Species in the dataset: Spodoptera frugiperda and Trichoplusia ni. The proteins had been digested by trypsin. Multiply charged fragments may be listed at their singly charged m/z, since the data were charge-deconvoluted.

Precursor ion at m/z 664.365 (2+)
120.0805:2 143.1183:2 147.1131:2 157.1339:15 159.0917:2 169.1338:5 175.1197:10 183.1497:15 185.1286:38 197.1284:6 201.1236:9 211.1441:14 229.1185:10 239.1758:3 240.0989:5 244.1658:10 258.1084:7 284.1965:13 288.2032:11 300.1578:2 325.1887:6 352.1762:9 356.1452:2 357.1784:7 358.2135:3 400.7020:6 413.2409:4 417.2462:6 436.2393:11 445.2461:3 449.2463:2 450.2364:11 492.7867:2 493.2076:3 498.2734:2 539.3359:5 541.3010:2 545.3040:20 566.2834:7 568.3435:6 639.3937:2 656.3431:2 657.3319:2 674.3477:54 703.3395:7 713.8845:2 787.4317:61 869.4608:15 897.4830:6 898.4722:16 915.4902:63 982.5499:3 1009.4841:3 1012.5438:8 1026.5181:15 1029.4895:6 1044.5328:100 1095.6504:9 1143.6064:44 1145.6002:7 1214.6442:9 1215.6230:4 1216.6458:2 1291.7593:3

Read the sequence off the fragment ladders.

Converting the precursor at m/z 664.365 (2+) to neutral mass gives 1326.715 Da.

From the C-terminus, the y series, with water plus one proton (19.018) as its origin:
y1 175.1197: +156.1019 = R
y2 288.2032: +113.0835 = L/I
y3 417.2462: +129.0430 = E
y4 545.3040: +128.0578 = Q
y5 674.3477: +129.0437 = E
y6 787.4317: +113.0840 = L/I
y7 915.4902: +128.0585 = Q
y8 1044.5328: +129.0426 = E
y9 1143.6064: +99.0736 = V
y10 1214.6442: +71.0378 = A
Beyond the last y ion, up to the whole peptide (MH+): 113.08 = L/I

b series (read from the N-terminus; start 1.007, a proton):
b2 185.1286: +184.1213 = a gap that could be A + L/I
b3 284.1965: +99.0679 = V
b4 413.2409: +129.0444 = E
b5 541.3010: +128.0601 = Q

Match = LAVEQIEQELR, mass (calc.) = 1326.714 Da. Note that the steps do not separate L from I.

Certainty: confident
Fragment annotation: 157.13 [a2+], 175.12 [y1+], 185.13 [b2+], 201.12 [internal VE-CO], 229.12 [internal VE], 240.10 [internal EQ-H2O], 258.11 [internal EQ], 284.20 [b3+], 288.20 [y2+], 300.16 [internal AVE], 357.18 [internal VEQ], 413.24 [b4+], 417.25 [y3+], 449.25 [y7-H2O++], 541.30 [b5+], 545.30 [y4+], 656.34 [y5-H2O+], 674.35 [y5+], 787.43 [y6+], 897.48 [y7-H2O+], 898.47 [y7-NH3+], 915.49 [y7+], 1026.52 [y8-H2O+], 1044.53 [y8+], 1143.61 [y9+], 1214.64 [y10+]